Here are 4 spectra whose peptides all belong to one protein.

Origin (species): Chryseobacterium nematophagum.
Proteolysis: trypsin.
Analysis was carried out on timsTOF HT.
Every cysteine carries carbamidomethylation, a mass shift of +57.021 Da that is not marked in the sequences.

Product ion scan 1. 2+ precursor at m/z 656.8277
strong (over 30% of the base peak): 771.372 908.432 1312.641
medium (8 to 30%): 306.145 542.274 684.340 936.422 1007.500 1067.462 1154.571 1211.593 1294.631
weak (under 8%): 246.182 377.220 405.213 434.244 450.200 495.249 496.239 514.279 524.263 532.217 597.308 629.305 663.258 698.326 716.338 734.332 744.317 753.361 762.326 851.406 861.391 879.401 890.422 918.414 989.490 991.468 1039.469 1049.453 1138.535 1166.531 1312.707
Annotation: y2+ 246.182; y3+ 377.220; y4+ 434.244; y5+ 597.308; y6+ 684.340; y7+ 771.372; y8+ 908.432; y9+ 1007.500; y10+ 1154.571; y11+ 1211.593; b3+ 306.145; b4+ 405.213; b5+ 542.274; b6+ 629.305; b7+ 716.338; b8+ 879.401; b9+ 936.422; b10+ 1067.462; b11+ 1166.531; y7-H2O+ 753.361; y8-H2O+ 890.422; y9-H2O+ 989.490; y9-H2O++ 495.249; b5-H2O+ 524.263; b7-H2O+ 698.326; b8-H2O+ 861.391; b9-H2O+ 918.414; b10-H2O+ 1049.453; a5+ 514.279; a8+ 851.406; a10+ 1039.469; a11+ 1138.535; parent+ 1312.641
Suggested sequence: TGFVHSSYGMVK
Chance of being right: 0.99
Lower-ranked matches: none in contention

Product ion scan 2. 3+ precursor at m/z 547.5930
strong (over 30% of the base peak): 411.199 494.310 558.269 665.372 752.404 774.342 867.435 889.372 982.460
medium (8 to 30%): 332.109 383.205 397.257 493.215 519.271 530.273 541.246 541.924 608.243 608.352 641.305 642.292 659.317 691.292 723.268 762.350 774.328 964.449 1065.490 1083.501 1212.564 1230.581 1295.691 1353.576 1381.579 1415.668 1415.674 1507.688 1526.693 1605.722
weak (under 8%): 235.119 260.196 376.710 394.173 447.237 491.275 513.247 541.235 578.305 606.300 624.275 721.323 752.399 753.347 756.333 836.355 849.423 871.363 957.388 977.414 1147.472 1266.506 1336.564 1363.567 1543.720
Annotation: y2+ 260.196; y3+ 397.257; y4+ 494.310; y5+ 608.352; y6+ 665.372; y7+ 752.404; y7++ 376.710; y8+ 867.435; y9+ 982.460; y10+ 1083.501; y11+ 1230.581; y13+ 1415.668; y14+ 1543.720; b4+ 411.199; b5+ 558.269; b6+ 659.317; b7+ 774.342; b8+ 889.372; b11+ 1147.472; b13+ 1381.579; b13++ 691.292; y8-H2O+ 849.423; y9-H2O+ 964.449; y10-H2O+ 1065.490; y11-H2O+ 1212.564; y14-NH3+ 1526.693; b4-NH3+ 394.173; b5-NH3+ 541.246; b6-H2O+ 641.305; b6-NH3+ 642.292; b7-H2O+ 756.333; b8-H2O+ 871.363; b13-H2O+ 1363.567; a4+ 383.205; a5+ 530.273; a13+ 1353.576; parent-NH3+++ 541.924; internal PH 235.119; internal TDD 332.109
Suggested sequence: PQGQFTDDSGNPHIK
Chance of being right: 0.99
Lower-ranked matches: none in contention

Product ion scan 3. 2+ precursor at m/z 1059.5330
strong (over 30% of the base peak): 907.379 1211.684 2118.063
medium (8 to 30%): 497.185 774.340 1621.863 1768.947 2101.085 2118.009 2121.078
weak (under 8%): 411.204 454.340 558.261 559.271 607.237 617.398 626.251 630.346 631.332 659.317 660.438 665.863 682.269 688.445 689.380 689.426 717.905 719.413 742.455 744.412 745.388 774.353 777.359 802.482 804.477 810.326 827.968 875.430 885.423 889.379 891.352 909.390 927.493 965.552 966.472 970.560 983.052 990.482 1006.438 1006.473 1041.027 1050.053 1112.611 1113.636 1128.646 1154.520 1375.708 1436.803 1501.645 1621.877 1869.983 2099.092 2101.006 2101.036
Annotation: y4+ 497.185; y6+ 682.269; y7+ 810.326; y8+ 907.379; y9+ 1006.438; y13+ 1501.645; b4+ 454.340; b5+ 617.398; b6+ 688.445; b7+ 802.482; b8+ 965.552; b9+ 1112.611; b10+ 1211.684; b12+ 1436.803; b14+ 1621.877; b15+ 1768.947; b16+ 1869.983; y5-H2O+ 607.237; y8-H2O+ 889.379; parent+ 2118.063; internal PQGQFT 659.317
Suggested sequence: KLVIYANYFVPQGQFTDD
Chance of being right: 0.99
Lower-ranked matches: none in contention

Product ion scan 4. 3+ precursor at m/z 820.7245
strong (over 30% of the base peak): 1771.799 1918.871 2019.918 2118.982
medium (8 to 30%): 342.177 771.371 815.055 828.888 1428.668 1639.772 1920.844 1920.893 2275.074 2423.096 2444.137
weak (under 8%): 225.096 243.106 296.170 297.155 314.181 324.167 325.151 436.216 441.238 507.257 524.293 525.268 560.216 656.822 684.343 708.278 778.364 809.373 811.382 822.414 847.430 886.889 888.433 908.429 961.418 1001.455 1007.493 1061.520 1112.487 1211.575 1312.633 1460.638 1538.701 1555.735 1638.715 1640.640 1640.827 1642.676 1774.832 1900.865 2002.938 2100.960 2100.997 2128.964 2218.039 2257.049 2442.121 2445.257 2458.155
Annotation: y6+ 684.343; y7+ 771.371; y8+ 908.429; y9+ 1007.493; y11+ 1211.575; y12+ 1312.633; y12++ 656.822; y14+ 1555.735; y14++ 778.364; y15++ 828.888; y16+ 1771.799; y17+ 1918.871; y18+ 2019.918; y19+ 2118.982; y20+ 2218.039; y21+ 2275.074; b3+ 243.106; b4+ 342.177; y14-NH3+ 1538.701; y17-H2O+ 1900.865; y18-H2O++ 1001.455; y19-H2O+ 2100.960; y21-H2O+ 2257.049; b3-H2O+ 225.096; b4-H2O+ 324.167; b4-NH3+ 325.151; b6-NH3+ 525.268; a4+ 314.181; parent-NH3+++ 815.055
Suggested sequence: ANGVVTFDTQDTGFVHSSYGMVK
Chance of being right: 0.99
Lower-ranked matches: none in contention

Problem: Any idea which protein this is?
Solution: DUF4843 domain-containing protein (D1632_03605, A0A3M7LHJ0).

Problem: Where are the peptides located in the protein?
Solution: ANGVVTFDTQDTGFVHSSYGMVK (203-225), TGFVHSSYGMVK (214-225), KLVIYANYFVPQGQFTDD (244-261), PQGQFTDDSGNPHIK (254-268).

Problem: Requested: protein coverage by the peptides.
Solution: Coverage 18% (48/274 residues).